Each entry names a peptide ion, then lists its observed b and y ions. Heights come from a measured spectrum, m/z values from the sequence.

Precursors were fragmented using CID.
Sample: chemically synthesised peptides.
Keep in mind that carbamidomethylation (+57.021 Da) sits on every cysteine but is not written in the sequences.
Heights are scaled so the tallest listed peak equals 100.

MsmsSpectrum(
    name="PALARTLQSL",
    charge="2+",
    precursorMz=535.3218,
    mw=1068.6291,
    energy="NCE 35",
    mz=np.array([169.097, 219.134, 282.181, 347.193, 353.218, 359.216, 362.229, 426.259, 451.277, 460.277, 469.775, 486.795, 509.319, 561.324, 610.367, 717.425, 723.451, 788.462, 851.510, 901.547, 938.542, 972.584]),
    intensity=np.array([18, 27, 16, 13, 6, 1, 3, 98, 6, 30, 100, 3, 19, 5, 8, 16, 45, 35, 66, 52, 6, 12]),
    ann=["b2", "y2", "b3", "y3", "b4", "y6 2+", "b7 2+", "b8 2+", "y8 2+", "y4", "b9 2+", "y9 2+", "b5", "y5", "b6", "y6", "b7", "y7", "b8", "y8", "b9", "y9"]
)

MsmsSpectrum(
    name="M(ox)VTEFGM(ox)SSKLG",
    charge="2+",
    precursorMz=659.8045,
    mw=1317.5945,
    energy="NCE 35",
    mz=np.array([189.123, 247.111, 317.218, 348.159, 404.250, 477.201, 486.229, 491.282, 536.753, 565.746, 586.287, 622.289, 624.270, 638.318, 681.291, 695.339, 828.327, 842.408, 915.359, 971.450, 1002.391, 1072.498, 1130.486, 1171.566]),
    intensity=np.array([3, 21, 12, 12, 10, 16, 3, 25, 7, 100, 11, 89, 35, 30, 5, 34, 24, 50, 20, 31, 46, 74, 45, 17]),
    ann=["y2", "b2", "y3", "b3", "y4", "b4", "y9 2+", "y5", "y10 2+", "b10 2+", "y11 2+", "b11 2+", "b5", "y6", "b6", "y7", "b7", "y8", "b8", "y9", "b9", "y10", "b10", "y11"]
)

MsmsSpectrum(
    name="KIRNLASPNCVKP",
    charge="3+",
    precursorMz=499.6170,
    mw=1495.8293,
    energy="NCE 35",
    mz=np.array([242.186, 244.166, 309.157, 313.211, 343.234, 348.729, 357.684, 392.245, 398.287, 401.200, 436.718, 440.772, 493.260, 512.330, 550.282, 577.809, 617.308, 625.414, 627.343, 628.332, 684.874, 691.390, 696.452, 714.360, 783.484, 801.392, 872.429]),
    intensity=np.array([18, 8, 3, 4, 4, 12, 18, 21, 6, 10, 8, 8, 6, 3, 4, 11, 8, 8, 71, 31, 32, 100, 12, 18, 10, 14, 4]),
    ann=["b2", "y2", "y5 2+", "b5 2+", "y3", "b6 2+", "y6 2+", "b7 2+", "b3", "y7 2+", "y8 2+", "b8 2+", "y9 2+", "b4", "y10 2+", "b10 2+", "y5", "b5", "b11 2+", "y11 2+", "y12 2+", "b12 2+", "b6", "y6", "b7", "y7", "y8"]
)

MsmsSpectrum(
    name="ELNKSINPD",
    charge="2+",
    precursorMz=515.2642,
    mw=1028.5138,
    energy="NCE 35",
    mz=np.array([231.098, 243.134, 337.179, 343.198, 345.140, 357.177, 394.201, 400.219, 448.745, 450.743, 458.225, 485.272, 545.257, 572.304, 673.352, 685.388, 787.394, 799.431, 900.479]),
    intensity=np.array([100, 7, 3, 17, 40, 7, 9, 8, 19, 9, 24, 37, 11, 3, 10, 30, 36, 60, 3]),
    ann=["y2", "b2", "y6 2+", "b6 2+", "y3", "b3", "y7 2+", "b7 2+", "b8 2+", "y8 2+", "y4", "b4", "y5", "b5", "y6", "b6", "y7", "b7", "y8"]
)

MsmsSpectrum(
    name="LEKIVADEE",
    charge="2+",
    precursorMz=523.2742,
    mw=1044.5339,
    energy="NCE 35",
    mz=np.array([148.060, 243.134, 277.103, 371.229, 385.226, 392.130, 449.748, 463.167, 466.732, 484.313, 562.235, 583.381, 654.419, 675.320, 769.445, 803.415, 898.488, 932.457]),
    intensity=np.array([2, 16, 13, 10, 4, 17, 10, 66, 5, 22, 18, 100, 42, 21, 39, 51, 43, 6]),
    ann=["y1", "b2", "y2", "b3", "b7 2+", "y3", "b8 2+", "y4", "y8 2+", "b4", "y5", "b5", "b6", "y6", "b7", "y7", "b8", "y8"]
)

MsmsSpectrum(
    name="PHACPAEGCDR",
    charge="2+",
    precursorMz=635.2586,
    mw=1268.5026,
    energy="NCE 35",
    mz=np.array([235.119, 306.156, 466.187, 507.198, 518.203, 586.732, 707.278, 763.319, 804.331, 964.361, 1035.398, 1095.398]),
    intensity=np.array([57, 9, 23, 21, 2, 71, 2, 11, 75, 55, 100, 14]),
    ann=["b2", "b3", "b4", "y4", "y9 2+", "y10 2+", "y6", "b7", "y7", "y8", "y9", "b10"]
)

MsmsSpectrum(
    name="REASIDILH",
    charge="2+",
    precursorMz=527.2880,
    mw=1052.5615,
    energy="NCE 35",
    mz=np.array([156.077, 269.161, 382.245, 393.211, 444.220, 497.272, 557.304, 672.331, 768.425, 785.415, 897.468, 898.499]),
    intensity=np.array([22, 12, 16, 2, 1, 2, 3, 44, 1, 31, 1, 100]),
    ann=["y1", "y2", "y3", "b7 2+", "b4", "y4", "b5", "b6", "y7", "b7", "y8", "b8"]
)

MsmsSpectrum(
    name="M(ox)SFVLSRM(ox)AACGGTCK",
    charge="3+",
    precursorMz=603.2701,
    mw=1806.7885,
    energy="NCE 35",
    mz=np.array([204.599, 233.110, 235.075, 307.143, 341.636, 377.155, 382.143, 408.191, 412.673, 419.218, 465.213, 481.212, 486.191, 492.736, 522.234, 528.254, 563.773, 594.296, 607.757, 643.788, 664.299, 672.299, 681.328, 682.265, 700.810, 713.834, 751.333, 753.302, 787.368, 824.339, 831.349, 837.429, 971.374, 984.464, 1126.538]),
    intensity=np.array([2, 1, 14, 1, 6, 3, 22, 4, 5, 6, 6, 16, 9, 6, 25, 18, 36, 88, 5, 6, 65, 4, 3, 39, 5, 100, 5, 14, 43, 6, 25, 7, 4, 1, 3]),
    ann=["y3 2+", "y4 2+", "b2", "y2", "y6 2+", "y7 2+", "b3", "y3", "y8 2+", "b7 2+", "y4", "b4", "y9 2+", "b8 2+", "y5", "b9 2+", "b10 2+", "b5", "y11 2+", "b11 2+", "y12 2+", "b12 2+", "b6", "y6", "b13 2+", "y13 2+", "b14 2+", "y7", "y14 2+", "y8", "b15 2+", "b7", "y9", "b8", "b10"]
)

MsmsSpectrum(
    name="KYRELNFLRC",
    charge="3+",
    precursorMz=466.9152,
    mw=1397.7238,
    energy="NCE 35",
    mz=np.array([179.048, 289.158, 298.155, 335.150, 345.700, 402.722, 448.267, 476.256, 532.798, 554.290, 577.309, 595.302, 610.849, 635.822, 690.393, 709.345, 822.429]),
    intensity=np.array([5, 1, 4, 12, 5, 4, 32, 6, 1, 13, 1, 30, 6, 100, 2, 10, 2]),
    ann=["y1", "b4 2+", "y4 2+", "y2", "b5 2+", "b6 2+", "b3", "b7 2+", "b8 2+", "y8 2+", "b4", "y4", "b9 2+", "y9 2+", "b5", "y5", "y6"]
)

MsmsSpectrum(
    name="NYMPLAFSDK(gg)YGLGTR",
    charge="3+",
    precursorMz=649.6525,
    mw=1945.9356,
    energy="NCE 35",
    mz=np.array([278.114, 333.188, 409.154, 446.272, 454.751, 503.294, 512.265, 555.781, 629.315, 641.300, 664.833, 666.357, 690.328, 721.375, 722.832, 769.902, 835.422, 836.395, 908.495, 916.954]),
    intensity=np.array([15, 3, 20, 1, 3, 5, 1, 2, 4, 3, 2, 3, 1, 1, 1, 77, 62, 100, 1, 4]),
    ann=["b2", "y3", "b3", "y4", "y7 2+", "y5", "y8 2+", "y9 2+", "y10 2+", "b10 2+", "y11 2+", "y6", "b6", "y12 2+", "b11 2+", "y13 2+", "y14 2+", "b14 2+", "y7", "y15 2+"]
)

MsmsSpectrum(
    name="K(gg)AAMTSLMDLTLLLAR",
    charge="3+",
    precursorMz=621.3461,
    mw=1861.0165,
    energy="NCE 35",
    mz=np.array([175.119, 246.156, 258.634, 314.182, 343.732, 359.240, 385.219, 400.274, 409.215, 457.787, 472.324, 474.736, 516.260, 523.307, 532.249, 579.849, 585.408, 588.791, 639.315, 673.889, 686.456, 695.857, 704.340, 739.409, 752.399, 774.928, 799.540, 808.941, 810.447, 817.424, 844.460, 914.567, 948.464, 1045.607, 1063.491, 1176.575]),
    intensity=np.array([1, 45, 1, 4, 5, 80, 3, 7, 3, 3, 93, 10, 9, 20, 19, 24, 54, 44, 33, 3, 100, 60, 9, 2, 69, 2, 34, 44, 15, 28, 18, 17, 7, 6, 5, 1]),
    ann=["y1", "y2", "b4 2+", "b2", "y6 2+", "y3", "b3", "y7 2+", "b7 2+", "y8 2+", "y4", "b8 2+", "b4", "y9 2+", "b9 2+", "y10 2+", "y5", "b10 2+", "b11 2+", "y12 2+", "y6", "b12 2+", "b6", "y13 2+", "b13 2+", "y14 2+", "y7", "b14 2+", "y15 2+", "b7", "b15 2+", "y8", "b8", "y9", "b9", "b10"]
)

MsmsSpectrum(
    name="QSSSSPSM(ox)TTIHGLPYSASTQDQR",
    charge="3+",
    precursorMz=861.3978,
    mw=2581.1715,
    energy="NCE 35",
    mz=np.array([303.178, 418.204, 477.194, 546.263, 574.247, 576.768, 630.780, 633.310, 647.311, 661.820, 715.833, 730.350, 734.343, 786.892, 805.380, 808.314, 837.416, 845.891, 887.940, 889.407, 892.412, 909.362, 924.925, 961.457, 968.441, 1004.973, 1010.410, 1018.965, 1053.500, 1055.475, 1082.994, 1097.016, 1123.494, 1140.508, 1152.528, 1184.048, 1227.564, 1265.612, 1322.634, 1430.658, 1459.692]),
    intensity=np.array([16, 2, 2, 4, 1, 36, 3, 2, 6, 4, 8, 12, 17, 10, 12, 8, 19, 6, 9, 2, 16, 1, 2, 3, 2, 4, 2, 1, 100, 7, 2, 21, 1, 30, 84, 40, 6, 2, 10, 2, 2]),
    ann=["y2", "y3", "b5", "y4", "b6", "y10 2+", "b12 2+", "y11 2+", "y5", "y12 2+", "b14 2+", "y13 2+", "y6", "y14 2+", "y7", "b8", "y15 2+", "b16 2+", "y16 2+", "b17 2+", "y8", "b9", "b18 2+", "y17 2+", "b19 2+", "y18 2+", "b10", "b20 2+", "y19 2+", "y9", "b21 2+", "y20 2+", "b11", "b22 2+", "y10", "y22 2+", "y23 2+", "y11", "y12", "b14", "y13"]
)